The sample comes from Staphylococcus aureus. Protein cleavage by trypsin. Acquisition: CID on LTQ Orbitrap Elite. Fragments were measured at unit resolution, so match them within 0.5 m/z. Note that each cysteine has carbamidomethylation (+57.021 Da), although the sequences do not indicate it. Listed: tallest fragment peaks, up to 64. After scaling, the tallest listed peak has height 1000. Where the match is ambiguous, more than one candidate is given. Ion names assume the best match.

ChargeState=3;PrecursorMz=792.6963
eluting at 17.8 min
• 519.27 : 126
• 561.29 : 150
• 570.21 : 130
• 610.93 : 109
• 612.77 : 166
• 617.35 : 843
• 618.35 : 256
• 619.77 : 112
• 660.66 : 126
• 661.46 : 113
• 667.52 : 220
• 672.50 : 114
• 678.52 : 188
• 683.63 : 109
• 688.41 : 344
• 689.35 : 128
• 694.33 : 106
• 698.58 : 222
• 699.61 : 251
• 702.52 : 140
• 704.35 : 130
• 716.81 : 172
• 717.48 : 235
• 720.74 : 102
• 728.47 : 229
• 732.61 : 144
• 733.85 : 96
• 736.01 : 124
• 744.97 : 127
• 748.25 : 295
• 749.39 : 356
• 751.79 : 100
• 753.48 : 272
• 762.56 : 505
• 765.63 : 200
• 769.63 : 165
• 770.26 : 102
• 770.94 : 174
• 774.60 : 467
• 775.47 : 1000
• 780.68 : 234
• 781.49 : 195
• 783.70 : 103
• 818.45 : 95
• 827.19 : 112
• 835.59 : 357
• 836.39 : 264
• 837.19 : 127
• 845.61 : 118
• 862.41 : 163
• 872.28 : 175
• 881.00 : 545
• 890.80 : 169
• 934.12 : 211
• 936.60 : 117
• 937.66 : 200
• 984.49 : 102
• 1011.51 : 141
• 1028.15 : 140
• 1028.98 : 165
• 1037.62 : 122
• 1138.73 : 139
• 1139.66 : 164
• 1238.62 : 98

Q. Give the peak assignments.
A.
617.35  y6
688.41  y7
835.59  y8
936.60  y9
1037.62  y10
683.63  y13++
890.80  y17++
934.12  y18++
984.49  y19++
1028.15  y20++
1011.51  b10
1139.66  b11
1238.62  b12
818.45  y8-NH3
762.56  b15-H2O++
570.21  b11++ or y11++
619.77  b12++ or y12++
618.35  y6 iso1
689.35  y7 iso1

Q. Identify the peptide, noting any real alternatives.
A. ASYSTSSNNVQVTTTM(+15.99)APSSNGR
ID confidence: 99%

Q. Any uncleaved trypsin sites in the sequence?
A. None were missed.

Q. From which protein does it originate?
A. Staphylococcal secretory antigen ssaA2 (ssaA2, Q99RX4), residues 131 to 153.

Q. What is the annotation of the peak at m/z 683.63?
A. The peak at m/z 683.63 is assigned to y13++, which represents the last 13 residues (QVTTTMAPSSNGR), charge 2+.

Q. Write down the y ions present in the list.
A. y6, y7, y8, y9, y10, y13, y17, y18, y19 and y20.